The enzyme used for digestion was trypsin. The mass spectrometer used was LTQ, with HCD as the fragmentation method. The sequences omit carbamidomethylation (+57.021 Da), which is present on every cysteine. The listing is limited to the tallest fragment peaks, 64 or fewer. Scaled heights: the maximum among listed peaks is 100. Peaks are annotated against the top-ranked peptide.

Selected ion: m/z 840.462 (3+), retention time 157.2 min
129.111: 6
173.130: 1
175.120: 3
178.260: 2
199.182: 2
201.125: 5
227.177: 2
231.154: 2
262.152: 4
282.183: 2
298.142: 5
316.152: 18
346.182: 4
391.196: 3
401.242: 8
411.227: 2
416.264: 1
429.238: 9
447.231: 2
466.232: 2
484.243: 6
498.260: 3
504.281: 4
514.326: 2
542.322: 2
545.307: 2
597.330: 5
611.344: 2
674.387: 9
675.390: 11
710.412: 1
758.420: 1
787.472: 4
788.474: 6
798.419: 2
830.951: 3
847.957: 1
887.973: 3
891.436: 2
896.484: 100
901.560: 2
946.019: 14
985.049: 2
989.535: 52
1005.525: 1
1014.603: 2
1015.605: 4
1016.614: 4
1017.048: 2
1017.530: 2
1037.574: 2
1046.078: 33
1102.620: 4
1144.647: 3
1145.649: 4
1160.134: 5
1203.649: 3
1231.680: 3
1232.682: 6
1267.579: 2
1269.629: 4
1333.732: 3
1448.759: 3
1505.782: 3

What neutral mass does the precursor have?
That works out to 2518.364 Da: (m/z − 1.00728) × 3.

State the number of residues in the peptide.
Length: 22 residues.

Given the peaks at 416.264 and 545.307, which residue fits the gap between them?
The difference is 129.043, which corresponds to glutamate (E), residue mass 129.043.

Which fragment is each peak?
175.120 [y1]; 416.264 [y3]; 545.307 [y4]; 1269.629 [y10]; 798.419 [y13^2]; 847.957 [y14^2]; 896.484 [y15^2]; 946.019 [y16^2]; 989.535 [y17^2]; 1046.078 [y18^2]; 1102.620 [y19^2]; 1160.134 [y20^2]; 1203.649 [y21^2]; 201.125 [b2]; 316.152 [b3]; 429.238 [b4]; 542.322 [b5]; 887.973 [y15-17^2]; 298.142 [b3-18]; 411.227 [b4-18]; 611.344 [b6-18]; 710.412 [b7-18]; 173.130 [a2]; 401.242 [a4]; 514.326 [a5]; 199.182 [internal-IL-28]; 227.177 [internal-IL]

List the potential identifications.
LSDILSVPVAVRPNWTPEEIQR
Confidence in the match: 99%

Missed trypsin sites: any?
Missed cleavages: none.

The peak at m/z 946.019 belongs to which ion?
The annotation at m/z 946.019 is y16^2, which stands for the last 16 residues (VPVAVRPNWTPEEIQR), charge 2+.

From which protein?
Malate synthase G (glcB, Q2KE51), residues 571 to 592.

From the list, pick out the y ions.
y1, y3, y4, y10, y13, y14, y15, y16, y17, y18, y19, y20 and y21.